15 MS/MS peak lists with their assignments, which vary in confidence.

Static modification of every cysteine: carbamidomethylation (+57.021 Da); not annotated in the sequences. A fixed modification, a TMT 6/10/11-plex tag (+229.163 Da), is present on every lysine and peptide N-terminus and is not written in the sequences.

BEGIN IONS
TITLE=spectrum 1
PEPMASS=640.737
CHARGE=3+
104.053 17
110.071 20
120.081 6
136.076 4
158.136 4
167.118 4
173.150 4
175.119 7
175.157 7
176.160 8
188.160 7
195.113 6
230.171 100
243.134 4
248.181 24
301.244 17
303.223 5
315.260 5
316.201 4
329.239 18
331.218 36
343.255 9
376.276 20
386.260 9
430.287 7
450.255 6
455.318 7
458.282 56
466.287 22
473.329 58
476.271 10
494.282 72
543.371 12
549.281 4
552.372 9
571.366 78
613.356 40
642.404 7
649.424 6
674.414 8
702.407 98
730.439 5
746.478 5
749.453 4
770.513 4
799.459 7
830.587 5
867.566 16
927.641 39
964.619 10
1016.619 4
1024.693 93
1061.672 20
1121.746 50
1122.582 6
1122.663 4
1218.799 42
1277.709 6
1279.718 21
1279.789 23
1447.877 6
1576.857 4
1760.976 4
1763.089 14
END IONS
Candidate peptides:
1. VEIMPPPPKPK (very strong, 99%)
Annotated peaks: 104.053 M immonium; 167.118 internal PP-28; 195.113 internal PP; 230.171 cleaved tag; 243.134 internal EI; 301.244 a1; 329.239 b1; 376.276 y1; 430.287 a2; 455.318 y2-18; 458.282 b2; 473.329 y2; 543.371 a3; 552.372 internal PPK; 571.366 b3; 649.424 internal PPPK; 674.414 a4; 702.407 b4; 746.478 internal PPPPK; 799.459 b5; 830.587 y3; 927.641 y4; 1024.693 y5; 1121.746 y6; 1218.799 y7; 1447.877 b9

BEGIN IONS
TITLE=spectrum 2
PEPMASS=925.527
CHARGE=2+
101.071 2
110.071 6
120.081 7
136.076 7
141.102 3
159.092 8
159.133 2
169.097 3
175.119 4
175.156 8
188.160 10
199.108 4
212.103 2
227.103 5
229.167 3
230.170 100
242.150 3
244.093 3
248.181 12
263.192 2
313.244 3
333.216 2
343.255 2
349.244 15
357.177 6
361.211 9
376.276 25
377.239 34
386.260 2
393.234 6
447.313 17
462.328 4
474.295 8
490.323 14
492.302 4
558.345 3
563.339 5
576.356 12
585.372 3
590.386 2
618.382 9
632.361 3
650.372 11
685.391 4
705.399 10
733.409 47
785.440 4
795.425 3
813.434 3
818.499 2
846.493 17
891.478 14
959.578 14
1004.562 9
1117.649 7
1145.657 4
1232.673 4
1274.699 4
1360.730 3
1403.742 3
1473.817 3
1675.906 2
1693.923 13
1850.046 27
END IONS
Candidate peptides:
1. FLQDILWEEAK (very strong, 99%)
Annotated peaks: 101.071 Q immonium; 120.081 F immonium; 159.092 W immonium; 230.170 cleaved tag; 242.150 internal LQ; 244.093 internal QD; 349.244 a1; 357.177 internal LQD; 376.276 y1; 377.239 b1; 447.313 y2; 462.328 a2; 490.323 b2; 558.345 y3-18; 576.356 y3; 590.386 a3; 618.382 b3; 705.399 y4; 733.409 b4; 818.499 a5; 846.493 b5; 891.478 y5; 959.578 b6; 1004.562 y6; 1117.649 y7; 1145.657 b7; 1232.673 y8; 1274.699 b8; 1360.730 y9; 1403.742 b9; 1473.817 y10; 1850.046 p

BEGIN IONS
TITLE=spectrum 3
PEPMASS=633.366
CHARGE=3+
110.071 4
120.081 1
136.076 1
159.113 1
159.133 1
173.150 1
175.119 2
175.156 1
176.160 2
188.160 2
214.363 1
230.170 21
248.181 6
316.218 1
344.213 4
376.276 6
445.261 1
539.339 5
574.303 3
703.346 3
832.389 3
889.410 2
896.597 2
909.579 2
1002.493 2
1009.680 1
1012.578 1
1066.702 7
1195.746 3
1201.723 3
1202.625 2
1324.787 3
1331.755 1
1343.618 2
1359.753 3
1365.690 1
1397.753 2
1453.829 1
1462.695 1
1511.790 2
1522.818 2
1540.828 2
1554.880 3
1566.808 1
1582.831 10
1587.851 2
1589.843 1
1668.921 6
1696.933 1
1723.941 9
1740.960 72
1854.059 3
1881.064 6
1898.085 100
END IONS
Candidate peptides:
1. NTEEEGLKYK (very strong, 99%)
Annotated peaks: 136.076 Y immonium; 230.170 cleaved tag; 316.218 a1; 344.213 b1; 376.276 y1; 445.261 b2; 539.339 y2; 574.303 b3; 703.346 b4; 832.389 b5; 889.410 b6; 896.597 y3; 1002.493 b7; 1009.680 y4; 1066.702 y5; 1195.746 y6; 1324.787 y7; 1331.755 a8; 1359.753 b8; 1453.829 y8; 1522.818 b9; 1554.880 y9; 1898.085 p

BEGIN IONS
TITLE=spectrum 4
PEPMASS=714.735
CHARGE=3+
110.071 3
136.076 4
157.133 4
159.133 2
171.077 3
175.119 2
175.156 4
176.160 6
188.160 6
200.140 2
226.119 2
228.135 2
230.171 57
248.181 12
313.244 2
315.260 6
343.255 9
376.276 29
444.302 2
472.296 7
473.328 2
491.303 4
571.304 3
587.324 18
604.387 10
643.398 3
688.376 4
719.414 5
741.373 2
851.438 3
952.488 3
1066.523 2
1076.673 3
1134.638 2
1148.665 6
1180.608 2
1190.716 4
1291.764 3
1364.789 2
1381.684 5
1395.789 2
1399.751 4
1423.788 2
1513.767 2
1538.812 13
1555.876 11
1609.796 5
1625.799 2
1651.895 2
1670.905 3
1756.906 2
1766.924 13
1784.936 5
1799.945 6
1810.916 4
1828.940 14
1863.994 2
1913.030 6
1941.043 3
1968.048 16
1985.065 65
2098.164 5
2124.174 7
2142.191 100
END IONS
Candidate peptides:
1. LEDTYTNKDLDK (very strong, 99%)
Annotated peaks: 136.076 Y immonium; 230.171 cleaved tag; 315.260 a1; 343.255 b1; 376.276 y1; 444.302 a2; 472.296 b2; 491.303 y2; 587.324 b3; 604.387 y3; 688.376 b4; 719.414 y4; 851.438 b5; 952.488 b6; 1066.523 b7; 1076.673 y5; 1190.716 y6; 1291.764 y7; 1395.789 a8; 1423.788 b8; 1538.812 b9; 1555.876 y9; 1651.895 b10; 1670.905 y10; 1766.924 b11; 1799.945 y11; 2142.191 p

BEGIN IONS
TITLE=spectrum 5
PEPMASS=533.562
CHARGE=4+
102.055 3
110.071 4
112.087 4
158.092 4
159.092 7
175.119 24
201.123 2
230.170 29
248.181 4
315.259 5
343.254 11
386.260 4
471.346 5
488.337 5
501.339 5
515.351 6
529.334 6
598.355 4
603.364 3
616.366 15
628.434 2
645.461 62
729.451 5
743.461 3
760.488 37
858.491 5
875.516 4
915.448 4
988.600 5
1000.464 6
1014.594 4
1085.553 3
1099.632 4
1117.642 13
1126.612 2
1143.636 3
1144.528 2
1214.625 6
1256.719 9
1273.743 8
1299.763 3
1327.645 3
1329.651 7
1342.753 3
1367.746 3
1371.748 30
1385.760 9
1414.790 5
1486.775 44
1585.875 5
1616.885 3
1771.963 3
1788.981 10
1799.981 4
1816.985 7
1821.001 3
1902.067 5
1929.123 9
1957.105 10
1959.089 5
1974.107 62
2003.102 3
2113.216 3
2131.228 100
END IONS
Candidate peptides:
1. LWSLERELDDLKR (very strong, 99%)
Annotated peaks: 102.055 E immonium; 112.087 R-17 immonium; 158.092 y1-17; 159.092 W immonium; 175.119 y1; 201.123 internal SL; 230.170 cleaved tag; 315.259 a1; 343.254 b1; 471.346 internal LK; 501.339 a2; 515.351 y2-17; 529.334 b2; 598.355 b3-18; 616.366 b3; 628.434 y3-17; 645.461 y3; 729.451 b4; 743.461 y4-17; 760.488 y4; 858.491 b5; 875.516 y5; 988.600 y6; 1014.594 b6; 1099.632 y7-18; 1117.642 y7; 1126.612 b7-17; 1143.636 b7; 1256.719 b8; 1273.743 y8; 1371.748 b9; 1385.760 y9-17; 1486.775 b10; 1585.875 y11-17; 1771.963 y12-17; 1788.981 y12; 1929.123 a12; 1957.105 b12; 2131.228 p

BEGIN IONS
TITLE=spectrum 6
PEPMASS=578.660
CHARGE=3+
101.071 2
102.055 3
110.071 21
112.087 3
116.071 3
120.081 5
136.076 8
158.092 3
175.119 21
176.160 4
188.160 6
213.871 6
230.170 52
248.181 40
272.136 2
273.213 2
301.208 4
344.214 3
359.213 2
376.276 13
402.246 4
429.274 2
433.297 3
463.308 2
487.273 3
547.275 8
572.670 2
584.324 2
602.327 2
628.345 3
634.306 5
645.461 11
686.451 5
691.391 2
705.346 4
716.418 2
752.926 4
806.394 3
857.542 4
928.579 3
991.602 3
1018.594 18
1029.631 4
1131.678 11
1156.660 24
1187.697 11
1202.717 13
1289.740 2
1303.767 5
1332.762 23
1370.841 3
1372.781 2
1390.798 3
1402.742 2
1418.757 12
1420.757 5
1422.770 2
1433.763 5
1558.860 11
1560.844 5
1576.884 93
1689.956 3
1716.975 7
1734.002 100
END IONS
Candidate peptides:
1. AMDSATAPDKIR (strong, 90%)
Annotated peaks: 112.087 R-17 immonium; 158.092 y1-17; 175.119 y1; 230.170 cleaved tag; 273.213 a1; 301.208 b1; 429.274 y5^2; 547.275 b3; 634.306 b4; 645.461 y3; 705.346 b5; 806.394 b6; 857.542 y5; 928.579 y6; 1029.631 y7; 1187.697 y9; 1433.763 y11

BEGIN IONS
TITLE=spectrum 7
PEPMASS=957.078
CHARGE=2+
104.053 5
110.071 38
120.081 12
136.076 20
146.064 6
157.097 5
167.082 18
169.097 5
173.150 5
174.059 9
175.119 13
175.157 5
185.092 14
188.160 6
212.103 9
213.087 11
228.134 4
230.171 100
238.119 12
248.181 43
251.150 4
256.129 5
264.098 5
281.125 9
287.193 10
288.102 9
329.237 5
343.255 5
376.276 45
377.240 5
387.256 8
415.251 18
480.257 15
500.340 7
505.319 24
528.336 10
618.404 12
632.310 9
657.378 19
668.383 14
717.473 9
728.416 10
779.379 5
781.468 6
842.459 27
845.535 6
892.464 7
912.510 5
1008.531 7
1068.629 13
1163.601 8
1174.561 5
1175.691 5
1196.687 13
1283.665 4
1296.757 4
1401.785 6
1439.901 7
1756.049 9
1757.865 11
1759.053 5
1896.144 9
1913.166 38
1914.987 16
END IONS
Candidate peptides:
1. GQLEANLLQVLEK (very strong, 99%)
Annotated peaks: 230.171 cleaved tag; 287.193 b1; 376.276 y1; 387.256 a2; 415.251 b2; 500.340 a3; 505.319 y2; 528.336 b3; 618.404 y3; 657.378 b4; 717.473 y4; 728.416 b5; 842.459 b6; 845.535 y5; 1068.629 b8; 1196.687 b9

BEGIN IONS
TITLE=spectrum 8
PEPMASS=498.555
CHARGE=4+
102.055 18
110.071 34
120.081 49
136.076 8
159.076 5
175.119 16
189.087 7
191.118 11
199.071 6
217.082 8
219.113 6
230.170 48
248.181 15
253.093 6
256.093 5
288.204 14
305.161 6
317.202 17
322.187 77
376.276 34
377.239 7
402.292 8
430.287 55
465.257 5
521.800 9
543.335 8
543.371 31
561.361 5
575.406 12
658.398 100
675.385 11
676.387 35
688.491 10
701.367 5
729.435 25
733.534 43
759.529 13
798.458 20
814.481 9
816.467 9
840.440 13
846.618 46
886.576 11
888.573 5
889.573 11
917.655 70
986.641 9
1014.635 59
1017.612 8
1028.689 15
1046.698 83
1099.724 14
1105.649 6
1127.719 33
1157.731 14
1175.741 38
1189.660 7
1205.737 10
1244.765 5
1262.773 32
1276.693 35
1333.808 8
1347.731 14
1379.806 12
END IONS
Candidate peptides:
1. SLLDASEEAIKK (very strong, 99%)
Annotated peaks: 102.055 E immonium; 159.076 internal AS; 189.087 internal SE-28; 199.071 internal SE-18; 217.082 internal SE; 230.170 cleaved tag; 317.202 b1; 376.276 y1; 402.292 a2; 430.287 b2; 543.371 b3; 658.398 b4; 729.435 b5; 733.534 y2; 798.458 b6-18; 816.467 b6; 846.618 y3; 917.655 y4; 1028.689 y5-18; 1046.698 y5; 1157.731 y6-18; 1175.741 y6; 1244.765 y7-18; 1262.773 y7; 1333.808 y8

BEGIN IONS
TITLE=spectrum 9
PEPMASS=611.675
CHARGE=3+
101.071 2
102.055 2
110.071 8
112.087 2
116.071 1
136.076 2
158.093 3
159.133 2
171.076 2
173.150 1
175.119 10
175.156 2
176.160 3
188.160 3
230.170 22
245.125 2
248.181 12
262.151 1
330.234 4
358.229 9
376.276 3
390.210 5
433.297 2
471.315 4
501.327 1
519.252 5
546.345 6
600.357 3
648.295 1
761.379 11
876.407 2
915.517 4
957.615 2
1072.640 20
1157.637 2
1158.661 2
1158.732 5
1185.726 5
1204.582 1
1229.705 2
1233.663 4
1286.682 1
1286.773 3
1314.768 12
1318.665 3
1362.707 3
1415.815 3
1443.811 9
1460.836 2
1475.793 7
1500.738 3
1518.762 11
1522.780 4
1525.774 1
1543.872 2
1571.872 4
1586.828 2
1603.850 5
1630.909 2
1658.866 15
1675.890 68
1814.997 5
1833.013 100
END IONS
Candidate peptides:
1. QIEKDLEEQSR (very strong, 99%)
Annotated peaks: 101.071 Q immonium; 102.055 E immonium; 112.087 R-17 immonium; 158.093 y1-17; 175.119 y1; 230.170 cleaved tag; 245.125 y2-17; 262.151 y2; 330.234 a1; 358.229 b1; 390.210 y3; 471.315 b2; 519.252 y4; 600.357 b3; 648.295 y5; 761.379 y6; 876.407 y7; 957.615 b4; 1072.640 b5; 1185.726 b6; 1233.663 y8; 1286.773 a7; 1314.768 b7; 1362.707 y9; 1415.815 a8; 1443.811 b8; 1475.793 y10; 1543.872 a9; 1571.872 b9; 1833.013 p

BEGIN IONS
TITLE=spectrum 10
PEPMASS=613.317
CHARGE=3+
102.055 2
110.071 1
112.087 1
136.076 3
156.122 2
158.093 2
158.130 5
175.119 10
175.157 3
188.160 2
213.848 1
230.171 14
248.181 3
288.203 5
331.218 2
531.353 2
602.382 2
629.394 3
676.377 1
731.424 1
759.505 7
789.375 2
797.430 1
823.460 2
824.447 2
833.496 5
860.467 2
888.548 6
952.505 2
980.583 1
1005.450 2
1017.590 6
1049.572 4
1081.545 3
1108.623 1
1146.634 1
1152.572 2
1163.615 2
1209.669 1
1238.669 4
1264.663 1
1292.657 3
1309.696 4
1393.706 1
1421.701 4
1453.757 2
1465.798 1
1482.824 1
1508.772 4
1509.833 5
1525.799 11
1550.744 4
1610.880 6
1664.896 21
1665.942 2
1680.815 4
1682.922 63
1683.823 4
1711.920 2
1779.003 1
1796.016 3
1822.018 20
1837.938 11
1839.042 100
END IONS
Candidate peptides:
1. MKDTDNEEEIR (strong, 90%)
Annotated peaks: 102.055 E immonium; 112.087 R-17 immonium; 158.093 y1-17; 175.119 y1; 230.171 cleaved tag; 288.203 y2; 789.375 y6; 833.496 b3; 1005.450 y8; 1049.572 b5; 1163.615 b6; 1264.663 a7; 1292.657 b7; 1393.706 a8; 1421.701 b8; 1550.744 b9; 1837.938 p

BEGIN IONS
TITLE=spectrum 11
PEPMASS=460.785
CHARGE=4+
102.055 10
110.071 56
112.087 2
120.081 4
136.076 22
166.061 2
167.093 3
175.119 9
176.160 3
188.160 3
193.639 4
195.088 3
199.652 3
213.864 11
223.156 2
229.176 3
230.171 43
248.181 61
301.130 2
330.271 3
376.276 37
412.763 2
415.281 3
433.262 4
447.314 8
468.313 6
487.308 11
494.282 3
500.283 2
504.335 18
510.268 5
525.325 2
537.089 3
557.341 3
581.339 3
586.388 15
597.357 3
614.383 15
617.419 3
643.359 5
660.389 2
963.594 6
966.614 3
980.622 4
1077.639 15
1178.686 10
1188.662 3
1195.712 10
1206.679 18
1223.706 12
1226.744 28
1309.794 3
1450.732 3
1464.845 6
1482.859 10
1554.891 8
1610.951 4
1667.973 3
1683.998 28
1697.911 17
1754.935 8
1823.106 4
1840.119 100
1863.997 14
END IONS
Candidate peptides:
1. RVEPLRNELQK (very strong, 99%)
Annotated peaks: 102.055 E immonium; 112.087 R-17 immonium; 193.639 b1^2; 230.171 cleaved tag; 376.276 y1; 412.763 b5^2; 468.313 b2-17; 487.308 y2-17; 504.335 y2; 586.388 a3; 597.357 b3-17; 614.383 b3; 617.419 y3; 660.389 b9-17^2; 963.594 b6-17; 980.622 b6; 1077.639 b7-17; 1195.712 a8; 1206.679 b8-17; 1223.706 b8; 1226.744 y8; 1464.845 b10; 1840.119 p

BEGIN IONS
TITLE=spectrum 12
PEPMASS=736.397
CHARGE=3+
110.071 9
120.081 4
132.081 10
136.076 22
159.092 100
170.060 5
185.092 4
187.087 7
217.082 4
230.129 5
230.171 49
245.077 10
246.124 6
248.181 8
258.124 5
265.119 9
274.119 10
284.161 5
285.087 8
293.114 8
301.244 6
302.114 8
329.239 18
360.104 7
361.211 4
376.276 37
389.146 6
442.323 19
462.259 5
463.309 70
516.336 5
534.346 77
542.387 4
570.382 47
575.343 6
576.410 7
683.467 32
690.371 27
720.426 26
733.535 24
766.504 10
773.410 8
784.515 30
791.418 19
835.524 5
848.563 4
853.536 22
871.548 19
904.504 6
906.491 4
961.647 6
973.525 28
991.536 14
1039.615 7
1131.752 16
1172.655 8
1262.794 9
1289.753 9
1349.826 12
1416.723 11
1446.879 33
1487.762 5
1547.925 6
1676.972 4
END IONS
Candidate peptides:
1. VLQLTSWDEDAWASK (very strong, 99%)
Annotated peaks: 159.092 W immonium; 217.082 internal DE-28; 230.129 internal AW-28; 230.171 cleaved tag; 245.077 internal DE; 246.124 internal SW-28; 258.124 internal AW; 274.119 internal SW; 301.244 a1; 302.114 internal WD; 329.239 b1; 360.104 internal DED; 376.276 y1; 389.146 internal SWD; 442.323 b2; 463.309 y2; 516.336 y3-18; 534.346 y3; 542.387 a3; 570.382 b3; 683.467 b4; 720.426 y4; 766.504 b5-18; 784.515 b5; 853.536 b6-18; 871.548 b6; 906.491 y6; 1039.615 b7-18; 1172.655 b8; 1416.723 b10; 1487.762 b11

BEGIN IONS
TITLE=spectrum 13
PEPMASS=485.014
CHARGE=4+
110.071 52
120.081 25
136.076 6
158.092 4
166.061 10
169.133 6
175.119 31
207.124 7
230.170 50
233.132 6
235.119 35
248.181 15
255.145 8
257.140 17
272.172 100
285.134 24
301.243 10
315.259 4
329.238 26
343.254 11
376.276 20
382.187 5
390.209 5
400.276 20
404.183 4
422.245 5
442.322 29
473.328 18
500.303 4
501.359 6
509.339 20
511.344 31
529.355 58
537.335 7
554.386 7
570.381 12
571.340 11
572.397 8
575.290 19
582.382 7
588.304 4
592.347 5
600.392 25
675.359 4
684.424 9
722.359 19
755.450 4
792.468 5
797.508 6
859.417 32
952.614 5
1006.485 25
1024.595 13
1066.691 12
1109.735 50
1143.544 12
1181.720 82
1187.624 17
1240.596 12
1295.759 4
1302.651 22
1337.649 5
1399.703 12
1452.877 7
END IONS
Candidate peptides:
1. VLSAPPHFHFGQTNR (very strong, 99%)
Annotated peaks: 110.071 H immonium; 120.081 F immonium; 158.092 y1-17; 175.119 y1; 230.170 cleaved tag; 301.243 a1; 329.238 b1; 382.187 internal PHF; 390.209 y3; 442.322 b2; 501.359 a3; 511.344 b3-18; 529.355 b3; 572.397 a4; 575.290 y5; 582.382 b4-18; 600.392 b4; 722.359 y6; 859.417 y7; 1006.485 y8; 1143.544 y9; 1240.596 y10; 1337.649 y11

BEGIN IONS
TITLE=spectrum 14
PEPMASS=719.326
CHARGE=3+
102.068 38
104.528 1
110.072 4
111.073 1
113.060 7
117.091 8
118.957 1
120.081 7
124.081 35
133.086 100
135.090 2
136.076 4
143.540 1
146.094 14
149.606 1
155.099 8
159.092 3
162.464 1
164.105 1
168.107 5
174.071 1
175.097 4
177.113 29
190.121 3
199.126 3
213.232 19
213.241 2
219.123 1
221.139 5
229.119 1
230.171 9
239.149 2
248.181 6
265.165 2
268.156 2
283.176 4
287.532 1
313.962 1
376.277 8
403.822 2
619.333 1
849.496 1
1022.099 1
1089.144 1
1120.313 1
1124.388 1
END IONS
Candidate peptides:
1. M(+15.99)EMEQHGM(+15.99)VGSEISSSR (very weak, 25%)
2. M(+15.99)EM(+15.99)EQHGMVGSEISSSR (very weak, 20%)
3. MEM(+15.99)EQHGM(+15.99)VGSEISSSR (very weak, 15%)
4. anything else (weak, 40%)
Annotated peaks (top candidate): 110.072 H immonium; 175.097 y3^2; 230.171 cleaved tag

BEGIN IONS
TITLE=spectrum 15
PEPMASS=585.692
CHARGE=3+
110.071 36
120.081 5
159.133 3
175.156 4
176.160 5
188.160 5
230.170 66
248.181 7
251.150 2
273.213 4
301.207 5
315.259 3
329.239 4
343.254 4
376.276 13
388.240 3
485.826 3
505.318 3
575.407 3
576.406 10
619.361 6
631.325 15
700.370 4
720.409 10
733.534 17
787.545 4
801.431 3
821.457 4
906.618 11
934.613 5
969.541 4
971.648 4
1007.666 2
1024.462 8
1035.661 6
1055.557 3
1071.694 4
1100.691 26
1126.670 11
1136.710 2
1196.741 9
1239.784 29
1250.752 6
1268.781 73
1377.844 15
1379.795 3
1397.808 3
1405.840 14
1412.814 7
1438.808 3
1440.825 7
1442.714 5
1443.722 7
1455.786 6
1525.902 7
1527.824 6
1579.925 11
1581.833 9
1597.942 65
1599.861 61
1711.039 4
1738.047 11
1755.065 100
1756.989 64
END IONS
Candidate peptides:
1. IKSFTTNEK (strong, 90%)
Annotated peaks: 120.081 F immonium; 230.170 cleaved tag; 315.259 a1; 343.254 b1; 376.276 y1; 505.318 y2; 619.361 y3; 720.409 y4; 787.545 b3; 821.457 y5; 906.618 a4; 934.613 b4; 1007.666 a5; 1035.661 b5; 1055.557 y7; 1136.710 b6; 1250.752 b7; 1379.795 b8; 1412.814 y8; 1755.065 p

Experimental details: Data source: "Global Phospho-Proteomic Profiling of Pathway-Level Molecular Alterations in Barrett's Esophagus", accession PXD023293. Sample from Homo sapiens. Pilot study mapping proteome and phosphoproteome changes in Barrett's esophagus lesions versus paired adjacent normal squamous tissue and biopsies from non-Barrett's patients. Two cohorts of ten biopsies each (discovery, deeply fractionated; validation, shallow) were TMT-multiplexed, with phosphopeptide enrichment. Biopsies lysed in 8 M urea, homogenized, reduced/alkylated, trypsin digested, TMT-11plex labelled and pooled; offline reverse-phase fractionation (discovery cohort); TiO2 phosphopeptide enrichment; Easy nLC 1200 nanoflow LC on Q Exactive HF-X, HCD; MaxQuant search. Protease used: trypsin. Instrument = Q Exactive HF-X. Charge deconvolution was applied to those fragments whose charge was readable.